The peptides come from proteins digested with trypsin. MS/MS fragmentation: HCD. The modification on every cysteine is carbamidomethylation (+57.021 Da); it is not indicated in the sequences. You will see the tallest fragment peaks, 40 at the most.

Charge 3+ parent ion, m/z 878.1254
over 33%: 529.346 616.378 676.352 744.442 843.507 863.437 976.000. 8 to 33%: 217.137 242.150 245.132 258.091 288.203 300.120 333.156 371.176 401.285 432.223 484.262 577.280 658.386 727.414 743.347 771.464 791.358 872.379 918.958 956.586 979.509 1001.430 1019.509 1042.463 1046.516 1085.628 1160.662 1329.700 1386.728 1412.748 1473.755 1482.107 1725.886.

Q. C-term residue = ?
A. Residue: arginine (R).

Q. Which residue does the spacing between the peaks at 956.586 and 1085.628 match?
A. The gap amounts to 129.042; the matching residue is glutamate (E) at residue mass 129.043.

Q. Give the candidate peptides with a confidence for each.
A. MIFGQVPCLLSGDEEIVQSGAIIR, probability 0.99

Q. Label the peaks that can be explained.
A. {"y2": 288.203, "y3": 401.285, "y5": 529.346, "y6": 616.378, "y7": 744.442, "y8": 843.507, "y9": 956.586, "y10": 1085.628, "y12": 1329.700, "y13": 1386.728, "y14": 1473.755, "b2": 245.132, "b5": 577.280, "b6": 676.352, "b9": 1046.516, "y7-NH3": 727.414, "a2": 217.137, "internal-GAI": 242.150, "internal-PC": 258.091, "internal-FGQ": 333.156, "internal-PCL": 371.176, "internal-FGQV": 432.223, "internal-PCLL": 484.262}